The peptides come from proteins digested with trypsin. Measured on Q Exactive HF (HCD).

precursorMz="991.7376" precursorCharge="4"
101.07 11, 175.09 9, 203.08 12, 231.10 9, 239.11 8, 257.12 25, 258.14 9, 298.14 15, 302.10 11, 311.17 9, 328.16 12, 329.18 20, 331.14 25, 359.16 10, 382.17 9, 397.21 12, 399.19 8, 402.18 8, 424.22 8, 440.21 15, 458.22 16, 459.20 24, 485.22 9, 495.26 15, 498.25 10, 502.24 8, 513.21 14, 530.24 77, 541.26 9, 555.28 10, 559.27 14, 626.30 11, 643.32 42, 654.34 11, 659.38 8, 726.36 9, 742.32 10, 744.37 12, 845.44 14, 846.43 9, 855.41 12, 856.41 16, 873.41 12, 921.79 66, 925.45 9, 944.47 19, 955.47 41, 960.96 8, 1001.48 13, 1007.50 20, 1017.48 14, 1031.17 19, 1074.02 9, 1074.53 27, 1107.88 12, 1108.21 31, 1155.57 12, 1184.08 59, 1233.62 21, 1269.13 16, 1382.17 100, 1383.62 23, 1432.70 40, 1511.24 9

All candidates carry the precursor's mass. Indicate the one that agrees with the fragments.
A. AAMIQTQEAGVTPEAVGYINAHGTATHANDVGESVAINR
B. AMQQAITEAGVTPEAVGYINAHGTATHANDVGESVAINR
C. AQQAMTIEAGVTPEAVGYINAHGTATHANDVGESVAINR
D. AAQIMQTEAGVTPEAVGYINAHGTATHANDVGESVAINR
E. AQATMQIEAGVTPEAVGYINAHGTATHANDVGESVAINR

The answer is B. Counting the matched b and y ions gives 19 for A, 25 for B, 22 for C, 21 for D and 19 for E.

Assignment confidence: 0.99
Peak identities: [(1382.17, "y27^2"), (530.24, "b5"), (921.79, "y27^3"), (1184.08, "y23^2"), (643.32, "b6"), (955.47, "y28^3"), (1432.70, "y28^2"), (1108.21, "y33^3 iso1"), (331.14, "b3"), (257.12, "int QQ"), (459.20, "b4"), (1233.62, "y24^2"), (329.18, "int AGVT"), (1007.50, "y30^3"), (1031.17, "y31^3"), (856.41, "y17^2"), (1269.13, "y25^2"), (298.14, "int PEA"), (1017.48, "y20^2"), (845.44, "y8"), (513.21, "b5-NH3"), (1001.48, "b10"), (873.41, "b8"), (1107.88, "y33^3"), (744.37, "b7"), (855.41, "b8-H2O"), (397.21, "int PEAV"), (1155.57, "b23^2"), (203.08, "b2"), (626.30, "b6-NH3"), (101.07, "imm Q"), (359.16, "int TEAG"), (846.43, "y25^3"), (258.14, "int GVT"), (1074.02, "y21^2"), (726.36, "b7-H2O"), (231.10, "int TE"), (175.09, "a2"), (502.24, "a5"), (659.38, "y6"), (239.11, "int TH")]